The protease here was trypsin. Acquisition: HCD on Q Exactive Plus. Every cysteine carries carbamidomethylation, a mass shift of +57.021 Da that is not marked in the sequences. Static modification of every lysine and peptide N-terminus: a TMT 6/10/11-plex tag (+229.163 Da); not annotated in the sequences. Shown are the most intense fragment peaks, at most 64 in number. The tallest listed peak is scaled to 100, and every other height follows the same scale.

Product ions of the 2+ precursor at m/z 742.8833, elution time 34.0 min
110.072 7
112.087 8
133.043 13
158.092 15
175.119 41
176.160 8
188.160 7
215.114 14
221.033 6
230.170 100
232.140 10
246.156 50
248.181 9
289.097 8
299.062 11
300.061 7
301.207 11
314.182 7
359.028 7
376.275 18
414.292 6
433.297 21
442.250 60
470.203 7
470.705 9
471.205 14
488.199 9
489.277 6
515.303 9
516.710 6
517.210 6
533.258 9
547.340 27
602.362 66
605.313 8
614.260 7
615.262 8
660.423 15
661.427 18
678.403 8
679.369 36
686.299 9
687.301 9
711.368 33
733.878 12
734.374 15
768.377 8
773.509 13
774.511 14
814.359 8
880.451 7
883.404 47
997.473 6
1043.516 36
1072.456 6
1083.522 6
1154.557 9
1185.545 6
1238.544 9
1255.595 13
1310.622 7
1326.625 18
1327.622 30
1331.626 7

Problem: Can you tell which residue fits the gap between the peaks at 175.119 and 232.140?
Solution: Observed 57.021, residue mass 57.021, matched to glycine (G).

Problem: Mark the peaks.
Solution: 112.087 imm R-NH3; 158.092 y1-NH3; 175.119 y1; 215.114 y2-NH3; 230.170 tag ion; 232.140 y2; 314.182 y3-NH3; 442.250 b2; 489.277 y5; 602.362 y6; 605.313 b3; 733.878 precursor-H2O^2+; 734.374 precursor-NH3^2+; 768.377 b4; 880.451 y8; 883.404 b5; 1043.516 y9; 1083.522 b7; 1154.557 b8

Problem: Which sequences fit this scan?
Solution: PDYYDLSAVGR (0.99)

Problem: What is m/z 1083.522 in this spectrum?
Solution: Ion: b7. m/z: 1083.522. Corresponds to the first 7 residues (PDYYDLS), charge 1+.

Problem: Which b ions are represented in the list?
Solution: b2, b3, b4, b5, b7 and b8.

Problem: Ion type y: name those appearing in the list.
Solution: y1, y2, y5, y6, y8 and y9.